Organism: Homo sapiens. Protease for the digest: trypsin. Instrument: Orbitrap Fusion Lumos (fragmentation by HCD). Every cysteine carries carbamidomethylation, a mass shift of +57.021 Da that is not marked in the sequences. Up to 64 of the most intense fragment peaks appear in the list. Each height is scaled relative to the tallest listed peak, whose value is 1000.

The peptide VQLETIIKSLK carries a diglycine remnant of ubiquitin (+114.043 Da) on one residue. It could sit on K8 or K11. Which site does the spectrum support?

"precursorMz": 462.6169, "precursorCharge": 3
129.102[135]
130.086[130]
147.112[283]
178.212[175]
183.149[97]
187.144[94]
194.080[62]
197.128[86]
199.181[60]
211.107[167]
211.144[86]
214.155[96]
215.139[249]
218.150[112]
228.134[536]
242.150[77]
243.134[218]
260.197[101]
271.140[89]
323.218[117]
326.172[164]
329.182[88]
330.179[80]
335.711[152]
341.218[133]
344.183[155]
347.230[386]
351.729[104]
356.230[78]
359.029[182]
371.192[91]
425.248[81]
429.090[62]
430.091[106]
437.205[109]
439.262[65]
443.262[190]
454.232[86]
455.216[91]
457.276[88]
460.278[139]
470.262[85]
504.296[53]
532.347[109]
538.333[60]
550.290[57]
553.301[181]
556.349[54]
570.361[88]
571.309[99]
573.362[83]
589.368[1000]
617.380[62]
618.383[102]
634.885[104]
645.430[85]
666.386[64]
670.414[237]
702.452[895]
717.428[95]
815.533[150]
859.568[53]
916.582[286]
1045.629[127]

y1+ at 147.112, y2+ at 260.197 and y3+ at 347.230: consistent with K8, not with K11. The modification sits at K8, so the peptide is VQLETIIK[+114.0429]SLK.

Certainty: 0.99
Fragment assignments: y1-H2O+ = 129.102, y1-NH3+ = 130.086, y1+ = 147.112, internal-TI-CO = 187.144, internal-TI-H2O = 197.128, b2-NH3+ = 211.107, internal-QL-CO = 214.155, internal-TI = 215.139, b2+ = 228.134, internal-QL = 242.150, internal-LE = 243.134, y2+ = 260.197, internal-LET-H2O = 326.172, internal-K[+114.0429]S = 330.179, b3+ = 341.218, internal-LET = 344.183, y3+ = 347.230, y5++ = 351.729, internal-IK[+114.0429] = 356.230, internal-QLE = 371.192, internal-IK[+114.0429]S-H2O = 425.248, internal-IK[+114.0429]S = 443.262, b4+ = 470.262, b5-H2O+ = 553.301, internal-IIK[+114.0429]S = 556.349, internal-TIIK[+114.0429] = 570.361, b5+ = 571.309, y4+ = 589.368, y10-H2O++ = 634.885, b6-H2O+ = 666.386, y5+ = 702.452, y6+ = 815.533, y7+ = 916.582, y8+ = 1045.629